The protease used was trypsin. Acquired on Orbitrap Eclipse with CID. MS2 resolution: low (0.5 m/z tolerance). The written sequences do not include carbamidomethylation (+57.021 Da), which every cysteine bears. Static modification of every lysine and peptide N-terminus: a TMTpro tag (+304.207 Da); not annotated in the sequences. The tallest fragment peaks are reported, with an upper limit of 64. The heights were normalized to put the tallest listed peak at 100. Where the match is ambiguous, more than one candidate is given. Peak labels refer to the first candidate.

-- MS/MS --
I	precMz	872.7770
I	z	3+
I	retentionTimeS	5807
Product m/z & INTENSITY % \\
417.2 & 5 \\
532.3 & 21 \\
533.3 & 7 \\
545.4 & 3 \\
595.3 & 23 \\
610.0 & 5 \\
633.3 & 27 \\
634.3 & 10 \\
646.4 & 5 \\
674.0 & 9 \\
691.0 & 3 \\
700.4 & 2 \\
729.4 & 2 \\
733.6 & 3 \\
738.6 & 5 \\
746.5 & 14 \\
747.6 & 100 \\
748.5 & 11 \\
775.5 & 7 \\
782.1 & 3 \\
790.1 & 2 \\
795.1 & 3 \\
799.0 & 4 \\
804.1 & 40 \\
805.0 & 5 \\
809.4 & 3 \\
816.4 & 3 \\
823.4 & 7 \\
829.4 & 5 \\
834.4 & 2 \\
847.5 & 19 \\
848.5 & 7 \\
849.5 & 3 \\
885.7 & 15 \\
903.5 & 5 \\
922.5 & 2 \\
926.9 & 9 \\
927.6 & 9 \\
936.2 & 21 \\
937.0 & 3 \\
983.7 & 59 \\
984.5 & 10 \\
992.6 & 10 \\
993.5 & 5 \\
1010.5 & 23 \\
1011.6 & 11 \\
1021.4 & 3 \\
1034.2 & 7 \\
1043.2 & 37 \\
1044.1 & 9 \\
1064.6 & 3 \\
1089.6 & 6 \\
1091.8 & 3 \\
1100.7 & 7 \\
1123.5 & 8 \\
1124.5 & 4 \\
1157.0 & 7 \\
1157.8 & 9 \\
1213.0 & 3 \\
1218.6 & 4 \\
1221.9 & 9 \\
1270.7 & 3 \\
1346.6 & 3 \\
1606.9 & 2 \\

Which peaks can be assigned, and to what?
y3 +LER at 417.2 | y4 +D at 532.3 | y5 +T at 633.3 | y6 +L at 746.5 | y7 +T at 847.5 | y8 +Y at 1010.5 | y9 +L at 1123.5 | y10 +F at 1270.7 | b3 +NQV at 646.4 | b4 +E at 775.5 | b5 +Q at 903.5 | b7 +GE at 1089.6 | b8 +E at 1218.6 | b9 +Q at 1346.6 | b9++ at 674.0 | b10++ +F at 747.6 | b11 +L at 1606.9 | b11++ at 804.1 | b12++ +Y at 885.7 | b13++ +T at 936.2 | b14++ +L at 992.6 | b15++ +T at 1043.2 | b16++ +D at 1100.7 | b18++ +LE at 1221.9 | y6-NH3 at 729.4 | b11-H2O++ at 795.1 | b13-H2O++ at 926.9 | b14-H2O++ at 983.7 | b15-H2O++ at 1034.2 | y4 isotope at 533.3 | y5 isotope at 634.3 | y8 isotope at 1011.6 | y9 isotope at 1124.5

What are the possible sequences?
NQVEQGEEQFLYTLTDLER (almost certain)

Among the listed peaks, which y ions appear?
y3, y4, y5, y6, y7, y8, y9 and y10.

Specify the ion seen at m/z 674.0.
Ion b9++ is the peak at m/z 674.0: the first 9 residues (NQVEQGEEQ), charge 2+.